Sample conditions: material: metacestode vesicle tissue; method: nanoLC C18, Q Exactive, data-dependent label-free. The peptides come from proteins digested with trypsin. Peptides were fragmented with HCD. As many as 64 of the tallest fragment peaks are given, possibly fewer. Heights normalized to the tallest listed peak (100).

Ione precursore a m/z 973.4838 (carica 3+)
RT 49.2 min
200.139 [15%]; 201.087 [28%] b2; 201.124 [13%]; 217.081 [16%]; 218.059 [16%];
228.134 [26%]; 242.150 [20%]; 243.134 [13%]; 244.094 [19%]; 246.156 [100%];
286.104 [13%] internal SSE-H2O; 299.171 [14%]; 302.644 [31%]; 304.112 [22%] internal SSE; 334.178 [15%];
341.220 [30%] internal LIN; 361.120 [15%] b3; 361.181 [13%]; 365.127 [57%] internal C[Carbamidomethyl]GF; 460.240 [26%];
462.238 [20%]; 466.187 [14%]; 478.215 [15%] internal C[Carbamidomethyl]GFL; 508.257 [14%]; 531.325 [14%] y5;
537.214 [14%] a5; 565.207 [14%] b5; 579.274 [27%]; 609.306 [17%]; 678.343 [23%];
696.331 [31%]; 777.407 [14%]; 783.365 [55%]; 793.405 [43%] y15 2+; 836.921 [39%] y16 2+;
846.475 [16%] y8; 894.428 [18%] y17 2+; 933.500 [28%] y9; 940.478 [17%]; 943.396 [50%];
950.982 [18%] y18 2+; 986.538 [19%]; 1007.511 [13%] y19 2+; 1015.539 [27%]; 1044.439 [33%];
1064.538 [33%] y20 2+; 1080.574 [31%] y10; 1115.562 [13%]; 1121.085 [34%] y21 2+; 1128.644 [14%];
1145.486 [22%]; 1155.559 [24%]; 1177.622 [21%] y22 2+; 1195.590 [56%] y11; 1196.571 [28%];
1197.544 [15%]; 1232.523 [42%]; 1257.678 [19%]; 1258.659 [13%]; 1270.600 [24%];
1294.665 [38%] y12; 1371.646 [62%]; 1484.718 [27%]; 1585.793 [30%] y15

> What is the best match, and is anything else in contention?
1) AEC[Carbamidomethyl]GFLINLIDSPGHVDFSSEVTAALR, probability 99%
Likely interfering peptide: AASESSALKGILEYTEDQVVSTDFLSTTC[Carbamidomethyl]SSTFDAR (4+, m/z 972.46): 246.16 -> y2 | 361.18 -> y3 | 696.33 -> y6 | 783.37 -> y7 | 943.40 -> y8 | 1015.54 -> b11 | 1044.44 -> y9 | 1145.49 -> y10 | 1232.52 -> y11 | 1257.68 -> b13